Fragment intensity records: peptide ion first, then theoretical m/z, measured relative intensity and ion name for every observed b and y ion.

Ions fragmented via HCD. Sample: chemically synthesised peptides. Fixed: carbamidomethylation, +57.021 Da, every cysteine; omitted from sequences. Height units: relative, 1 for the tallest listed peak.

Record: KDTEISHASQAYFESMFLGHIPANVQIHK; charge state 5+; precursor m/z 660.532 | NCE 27
147.113:0.069 "y1"
173.092:0.012 "b3^2"
244.129:0.021 "b2"
284.172:0.106 "y2"
312.695:0.044 "y5^2"
369.716:0.025 "y6^2"
386.224:0.017 "y10^3"
390.191:0.011 "b11^3"
397.256:0.056 "y3"
405.232:0.031 "y11^3"
405.235:0.031 "y7^2"
406.201:0.072 "b7^2"
441.719:0.045 "b8^2"
442.926:0.035 "y12^3"
444.546:0.023 "b12^3"
453.761:0.128 "y8^2"
485.235:0.057 "b9^2"
491.949:0.095 "y13^3"
493.569:0.023 "b13^3"
510.303:0.033 "y9^2"
525.314:0.104 "y4"
535.629:0.038 "y14^3"
536.583:0.033 "b14^3"
549.265:0.208 "b10^2"
564.640:0.072 "y15^3"
565.593:0.026 "b15^3"
578.833:0.058 "y10^2"
584.783:1.000 "b11^2"
587.304:0.046 "b5"
607.344:0.217 "y11^2"
607.654:0.020 "y16^3"
624.383:0.058 "y5"
656.677:0.021 "y17^3"
658.296:0.094 "b17^3"
663.886:0.237 "y12^2"
666.315:0.821 "b12^2"
674.336:0.049 "b6"
737.420:0.504 "y13^2"
738.426:0.227 "y6"
739.849:0.321 "b13^2"
760.685:0.045 "b20^3"
777.397:0.031 "y20^3"
798.379:0.049 "b21^3"
802.940:0.163 "y14^2"
804.370:0.199 "b14^2"
806.407:0.044 "y21^3"
811.394:0.019 "b7"
846.456:0.371 "y15^2"
847.886:0.178 "b15^2"
882.432:0.026 "b8"
906.516:0.419 "y8"
910.977:0.177 "y16^2"
913.407:0.052 "b16^2"
984.512:0.107 "y17^2"
986.941:0.030 "b17^2"
1019.600:0.045 "y9"
1168.559:0.020 "b11"
1197.065:0.018 "b21^2"
1213.680:0.023 "y11"

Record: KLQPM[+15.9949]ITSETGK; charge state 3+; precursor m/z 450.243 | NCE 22
147.113:0.020 "y1"
204.134:0.043 "y2"
234.152:0.057 "b4^2"
242.186:0.041 "b2"
261.132:0.042 "y5^2"
305.182:0.114 "y3"
307.670:0.495 "b5^2"
311.656:0.172 "y6^2"
364.212:0.052 "b6^2"
368.198:0.045 "y7^2"
370.245:0.486 "b3"
414.736:0.447 "b7^2"
434.225:0.106 "y4"
441.715:0.025 "y8^2"
458.252:0.045 "b8^2"
467.298:0.193 "b4"
490.242:0.977 "y9^2"
521.257:0.853 "y5"
554.271:0.030 "y10^2"
573.297:0.007 "b10^2"
601.808:0.014 "b11^2"
614.333:0.664 "b5"
622.304:1.000 "y6"
727.417:0.219 "b6"
735.388:0.393 "y7"
828.465:0.029 "b7"
882.424:0.016 "y8"
915.497:0.008 "b8"

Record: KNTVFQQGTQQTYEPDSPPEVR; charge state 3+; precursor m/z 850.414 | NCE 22
175.119:0.024 "y1"
243.145:0.019 "b2"
274.187:0.038 "y2"
299.171:0.055 "y5^2"
344.193:0.006 "b3"
443.261:0.099 "b4"
448.727:0.457 "y8^2"
500.283:0.029 "y4"
502.762:0.015 "b9^2"
513.249:0.026 "y9^2"
566.791:0.008 "b10^2"
590.330:0.064 "b5"
594.780:0.019 "y10^2"
597.336:0.161 "y5"
630.820:0.053 "b11^2"
645.304:0.022 "y11^2"
681.344:0.155 "b12^2"
684.367:0.134 "y6"
709.333:0.032 "y12^2"
718.388:0.058 "b6"
762.876:0.073 "b13^2"
773.363:0.019 "y13^2"
799.394:0.043 "y7"
827.397:0.397 "b14^2"
846.447:0.075 "b7"
852.397:0.028 "y15^2"
896.447:1.000 "y8"
903.468:0.008 "b8"
916.427:0.041 "y16^2"
933.437:0.009 "b16^2"
976.953:0.036 "b17^2"
980.456:0.015 "y17^2"
1004.516:0.037 "b9"
1025.479:0.240 "b18^2"
1025.490:0.240 "y9"
1053.990:0.030 "y18^2"
1132.575:0.056 "b10"
1188.553:0.157 "y10"
1260.633:0.042 "b11"
1289.601:0.065 "y11"
1361.681:0.038 "b12"
1417.659:0.017 "y12"
1524.744:0.032 "b13"
1653.787:0.092 "b14"

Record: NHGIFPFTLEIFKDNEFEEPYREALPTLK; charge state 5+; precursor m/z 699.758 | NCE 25
147.113:0.029 "y1"
252.109:0.069 "b2"
260.197:0.010 "y2"
285.145:0.017 "b5^2"
309.131:0.036 "b3"
333.672:0.317 "b6^2"
407.206:0.030 "b7^2"
422.215:0.110 "b4"
457.730:0.131 "b8^2"
458.297:0.050 "y4"
514.272:0.040 "b9^2"
531.615:0.015 "y13^3"
569.283:0.595 "b5"
578.793:0.070 "b10^2"
594.343:0.129 "y10^2"
635.335:0.022 "b11^2"
658.864:0.117 "y11^2"
666.336:0.023 "b6"
693.685:0.070 "y17^3"
723.385:0.195 "y12^2"
742.707:0.259 "y18^3"
780.402:0.521 "y19^3"
796.920:0.169 "y13^2"
813.404:0.230 "b7"
823.416:1.000 "y20^3"
861.111:0.545 "y21^3"
861.441:0.689 "y14^2"
887.452:0.023 "b15^2"
894.794:0.525 "y22^3"
914.452:0.148 "b8"
918.462:0.029 "y15^2"
943.816:0.076 "y23^3"
951.973:0.062 "b16^2"
975.976:0.096 "y16^2"
976.167:0.027 "y24^3"
1025.507:0.009 "b17^2"
1027.536:0.032 "b9"
1040.023:0.044 "y17^2"
1113.557:0.049 "y18^2"
1156.579:0.037 "b10"
1170.099:0.013 "y19^2"
1234.621:0.010 "y20^2"
1269.663:0.009 "b11"

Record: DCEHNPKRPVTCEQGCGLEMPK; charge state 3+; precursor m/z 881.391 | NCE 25
147.113:0.003 "y1"
244.166:0.016 "y2"
375.206:0.004 "y3"
510.236:0.003 "y9^2"
519.233:0.003 "b8^2"
542.166:0.004 "b4"
656.209:0.009 "b5"
803.357:0.004 "y14^2"
881.408:1.000 "y15^2"
993.982:0.019 "y17^2"
1051.003:0.007 "y18^2"
1134.483:0.015 "b19^2"
1200.003:0.016 "b20^2"

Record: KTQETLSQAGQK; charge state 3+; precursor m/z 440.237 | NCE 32
147.113:0.328 "y1"
202.119:0.065 "y4^2"
230.150:0.059 "b2"
275.171:0.077 "y2"
332.193:0.595 "y3"
358.208:0.068 "b3"
394.711:0.069 "b7^2"
403.230:1.000 "y4"
487.251:0.219 "b4"
531.289:0.194 "y5"
588.299:0.609 "b5"
618.321:0.599 "y6"
701.383:0.247 "b6"
731.405:0.068 "y7"

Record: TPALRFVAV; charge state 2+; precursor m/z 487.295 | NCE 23
118.086:0.156 "y1"
189.123:0.331 "y2"
199.108:0.182 "b2"
270.145:0.077 "b3"
288.192:0.011 "y3"
343.703:0.041 "b6^2"
383.229:0.030 "b4"
388.245:0.030 "y7^2"
393.237:0.254 "b7^2"
428.756:0.508 "b8^2"
435.260:0.010 "y4"
436.771:1.000 "y8^2"
539.330:0.034 "b5"
591.361:0.089 "y5"
686.398:0.053 "b6"
704.445:0.115 "y6"
775.482:0.338 "y7"
785.467:0.269 "b7"
856.504:0.165 "b8"
872.535:0.073 "y8"

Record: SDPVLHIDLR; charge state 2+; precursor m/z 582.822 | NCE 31
175.119:0.060 "y1"
203.066:0.067 "b2"
288.203:0.919 "y2"
300.119:0.177 "b3"
327.190:0.097 "y5^2"
383.732:0.221 "y6^2"
399.187:0.127 "b4"
403.230:0.072 "y3"
433.266:0.046 "y7^2"
481.793:1.000 "y8^2"
512.271:0.059 "b5"
516.314:0.163 "y4"
539.306:0.053 "y9^2"
649.330:0.054 "b6"
653.373:0.630 "y5"
762.414:0.023 "b7"
766.457:0.598 "y6"
865.525:0.155 "y7"
877.441:0.123 "b8"
962.578:0.188 "y8"

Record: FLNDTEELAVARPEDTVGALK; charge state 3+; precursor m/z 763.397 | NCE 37
147.113:1.000 "y1"
244.166:0.091 "y5^2"
260.197:0.751 "y2"
261.160:0.715 "b2"
331.234:0.240 "y3"
375.203:0.096 "b3"
388.255:0.703 "y4"
487.324:0.152 "y5"
490.230:0.095 "b4"
543.301:0.071 "y10^2"
578.820:0.070 "y11^2"
588.372:0.299 "y6"
628.354:0.115 "y12^2"
663.872:0.239 "y13^2"
703.398:0.108 "y7"
720.414:0.320 "y14^2"
784.936:0.346 "y15^2"
849.457:0.292 "y16^2"
899.981:0.333 "y17^2"
929.494:0.268 "y9"
957.494:0.192 "y18^2"
1014.516:0.395 "y19^2"
1014.997:0.425 "b19^2"
1071.539:0.089 "b20^2"
1085.595:0.067 "y10"
1156.632:0.282 "y11"
1255.700:0.237 "y12"
1326.738:0.317 "y13"
1439.822:0.170 "y14"
1568.864:0.095 "y15"

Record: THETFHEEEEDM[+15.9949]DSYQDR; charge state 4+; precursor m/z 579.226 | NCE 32
175.119:0.229 "y1"
239.114:0.421 "b2"
290.146:0.200 "y2"
291.138:0.074 "y4^2"
334.654:0.026 "y5^2"
368.156:0.125 "b3"
377.169:0.078 "b6^2"
418.204:0.757 "y3"
441.691:0.071 "b7^2"
462.181:0.013 "b11^3"
465.685:0.011 "y7^2"
469.204:0.034 "b4"
506.212:0.133 "b8^2"
511.193:0.046 "b12^3"
570.733:0.287 "b9^2"
581.268:1.000 "y4"
616.273:0.054 "b5"
635.255:0.317 "b10^2"
668.300:0.461 "y5"
692.768:0.948 "b11^2"
753.331:0.068 "b6"
766.286:0.166 "b12^2"
783.327:0.398 "y6"
823.799:0.107 "b13^2"
867.315:0.032 "b14^2"
882.374:0.063 "b7"
1011.417:0.037 "b8"
1140.459:0.041 "b9"
1269.502:0.031 "b10"
1384.529:0.010 "b11"

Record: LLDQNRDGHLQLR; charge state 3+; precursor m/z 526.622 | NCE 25
175.119:0.018 "y1"
227.175:0.102 "b2"
265.176:0.002 "y4^2"
288.203:0.006 "y2"
333.706:0.016 "y5^2"
342.202:0.020 "b3"
362.217:0.184 "y6^2"
370.706:0.003 "b6^2"
416.262:0.040 "y3"
419.730:0.004 "y7^2"
428.220:0.005 "b7^2"
470.261:0.002 "b4"
497.781:0.035 "y8^2"
525.260:0.086 "b9^2"
529.346:0.080 "y4"
554.802:0.043 "y9^2"
581.802:0.024 "b10^2"
618.831:0.115 "y10^2"
645.831:0.012 "b11^2"
666.405:0.006 "y5"
676.345:1.000 "y11^2"
702.373:0.009 "b12^2"
723.426:0.012 "y6"
732.887:0.274 "y12^2"
740.405:0.002 "b6"
838.453:0.004 "y7"
855.432:0.072 "b7"
912.453:0.010 "b8"
1049.512:0.004 "b9"

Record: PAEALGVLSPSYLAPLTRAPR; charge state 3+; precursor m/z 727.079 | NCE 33
169.097:0.227 "b2"
175.119:0.038 "y1"
272.172:0.017 "y2"
298.140:0.264 "b3"
343.209:0.012 "y3"
369.177:0.387 "b4"
405.751:0.010 "y7^2"
482.261:0.087 "b5"
539.282:0.041 "b6"
638.351:0.047 "b7"
671.385:0.168 "y12^2"
714.902:0.265 "y13^2"
751.435:0.012 "b8"
771.444:0.380 "y14^2"
810.494:0.013 "y7"
820.978:0.164 "y15^2"
838.467:0.012 "b9"
849.489:1.000 "y16^2"
881.532:0.021 "y8"
906.031:0.314 "y17^2"
941.549:0.232 "y18^2"
1006.070:0.236 "y19^2"
1041.589:0.125 "y20^2"